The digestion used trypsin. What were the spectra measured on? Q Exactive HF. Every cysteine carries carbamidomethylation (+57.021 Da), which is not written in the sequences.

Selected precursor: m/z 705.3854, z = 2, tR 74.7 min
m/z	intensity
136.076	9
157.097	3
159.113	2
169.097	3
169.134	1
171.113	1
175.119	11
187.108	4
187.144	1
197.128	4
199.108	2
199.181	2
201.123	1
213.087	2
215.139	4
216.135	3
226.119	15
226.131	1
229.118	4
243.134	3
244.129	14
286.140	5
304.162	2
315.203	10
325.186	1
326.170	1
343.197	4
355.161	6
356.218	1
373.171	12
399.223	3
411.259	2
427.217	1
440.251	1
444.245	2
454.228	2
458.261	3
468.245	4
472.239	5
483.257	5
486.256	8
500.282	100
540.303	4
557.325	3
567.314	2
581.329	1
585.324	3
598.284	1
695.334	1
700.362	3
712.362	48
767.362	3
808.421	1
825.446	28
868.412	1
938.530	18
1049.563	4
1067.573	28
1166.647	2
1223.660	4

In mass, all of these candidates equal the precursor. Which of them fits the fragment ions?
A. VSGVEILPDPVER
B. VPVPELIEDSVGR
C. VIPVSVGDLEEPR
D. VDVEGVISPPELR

Candidate A. b and y ions that find a matching peak: 14 for A, 2 for B, 1 for C and 1 for D.

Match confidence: very strong, 99%
What each peak is: 157.097 = internal-GV | 159.113 = a(2) | 169.097 = b(2)-H2O | 169.134 = internal-PV-CO | 175.119 = y(1) | 187.108 = b(2) | 197.128 = internal-PV | 201.123 = internal-VE-CO | 213.087 = internal-PD | 215.139 = internal-EI-CO | 216.135 = a(3) | 226.119 = b(3)-H2O | 229.118 = internal-VE | 243.134 = internal-EI | 244.129 = b(3) | 286.140 = internal-GVE | 304.162 = y(2) | 315.203 = a(4) | 325.186 = b(4)-H2O | 326.170 = internal-LPD | 343.197 = b(4) | 356.218 = internal-EIL | 373.171 = internal-SGVE | 399.223 = internal-GVEI | 444.245 = a(5) | 454.228 = b(5)-H2O | 472.239 = b(5) | 483.257 = y(4)-NH3 | 500.282 = y(4) | 557.325 = a(6) | 567.314 = b(6)-H2O | 585.324 = b(6) | 598.284 = y(5)-NH3 | 695.334 = y(6)-NH3 | 712.362 = y(6) | 808.421 = y(7)-NH3 | 825.446 = y(7) | 938.530 = y(8) | 1049.563 = y(9)-H2O | 1067.573 = y(9) | 1166.647 = y(10) | 1223.660 = y(11)